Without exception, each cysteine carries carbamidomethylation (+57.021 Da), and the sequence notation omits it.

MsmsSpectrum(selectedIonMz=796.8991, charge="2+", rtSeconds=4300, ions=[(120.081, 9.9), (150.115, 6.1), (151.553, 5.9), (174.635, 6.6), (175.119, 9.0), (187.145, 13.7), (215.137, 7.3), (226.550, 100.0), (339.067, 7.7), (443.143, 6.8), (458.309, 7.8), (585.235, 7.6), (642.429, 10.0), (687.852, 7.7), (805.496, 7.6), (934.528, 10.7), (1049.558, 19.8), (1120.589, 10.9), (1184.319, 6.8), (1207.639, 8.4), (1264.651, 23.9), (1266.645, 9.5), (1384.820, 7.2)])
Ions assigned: 175.119 -> y1 | 458.309 -> y4 | 642.429 -> y6 | 805.496 -> y7 | 934.528 -> y8 | 1049.558 -> y9 | 1120.589 -> y10 | 1207.639 -> y11 | 1264.651 -> y12 | 687.852 -> y13-H2O++
Candidate sequences:
- AEQGSADEYLAVLAR	99%
Intensity explained: 37% | Cleavages seen: 9 of 14 | Observed mass: 1591.784 Da | Order taken from the database: A1-Q3, L10-A11, V12-A14

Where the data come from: The origin of the sample is Fomitopsis pinicola. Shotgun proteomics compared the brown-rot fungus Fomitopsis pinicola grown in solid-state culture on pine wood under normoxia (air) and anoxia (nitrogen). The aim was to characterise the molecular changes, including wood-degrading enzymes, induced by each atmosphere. Digested with trypsin. The mass spectrometer was Orbitrap Exploris 480.